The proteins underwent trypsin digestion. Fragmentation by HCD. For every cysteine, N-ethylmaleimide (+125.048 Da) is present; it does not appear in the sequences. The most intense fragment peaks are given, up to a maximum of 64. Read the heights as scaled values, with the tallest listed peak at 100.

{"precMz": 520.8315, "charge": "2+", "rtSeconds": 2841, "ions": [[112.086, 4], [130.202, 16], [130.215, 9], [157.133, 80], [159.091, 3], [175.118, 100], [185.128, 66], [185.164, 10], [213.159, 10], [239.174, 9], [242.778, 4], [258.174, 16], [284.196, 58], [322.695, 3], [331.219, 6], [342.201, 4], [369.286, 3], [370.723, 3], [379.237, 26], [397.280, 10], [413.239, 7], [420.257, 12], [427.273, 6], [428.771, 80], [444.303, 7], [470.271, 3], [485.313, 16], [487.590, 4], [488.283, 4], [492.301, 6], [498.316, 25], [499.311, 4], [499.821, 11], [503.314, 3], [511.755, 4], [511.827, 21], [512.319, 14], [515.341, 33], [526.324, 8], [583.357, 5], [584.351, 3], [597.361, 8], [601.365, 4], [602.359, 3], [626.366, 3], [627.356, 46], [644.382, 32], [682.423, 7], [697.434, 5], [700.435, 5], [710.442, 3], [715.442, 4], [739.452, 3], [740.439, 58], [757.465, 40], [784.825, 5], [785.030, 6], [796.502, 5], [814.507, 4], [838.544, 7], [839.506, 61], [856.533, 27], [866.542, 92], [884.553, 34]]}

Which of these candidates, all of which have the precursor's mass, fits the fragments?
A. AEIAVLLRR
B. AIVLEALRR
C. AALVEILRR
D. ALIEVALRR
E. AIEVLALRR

B

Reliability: 0.99
Labelled peaks:
| m/z | ion |
|---|---|
| 112.09 | Imm-R-NH3 |
| 157.13 | a2 |
| 175.12 | y1 |
| 185.13 | b2 |
| 185.16 | int. IV-CO |
| 213.16 | int. IV |
| 258.17 | y4(2+) |
| 284.20 | b3 |
| 322.70 | y5(2+) |
| 331.22 | y2 |
| 342.20 | int. VLE |
| 369.29 | a4 |
| 370.72 | y6-NH3(2+) |
| 379.24 | y6(2+) |
| 397.28 | b4 |
| 413.24 | int. VLEA |
| 420.26 | y7-NH3(2+) |
| 427.27 | y3-NH3 |
| 428.77 | y7(2+) |
| 444.30 | y3 |
| 470.27 | int. EALR |
| 485.31 | y8(2+) |
| 498.32 | y4-NH3 |
| 511.83 | precursor-H2O(2+) |
| 512.32 | precursor-NH3(2+) |
| 515.34 | y4 |
| 526.32 | b5 |
| 597.36 | b6 |
| 626.37 | y5-H2O |
| 627.36 | y5-NH3 |
| 644.38 | y5 |
| 710.44 | b7 |
| 739.45 | y6-H2O |
| 740.44 | y6-NH3 |
| 757.47 | y6 |
| 838.54 | a8 |
| 839.51 | y7-NH3 |
| 856.53 | y7 |
| 866.54 | b8 |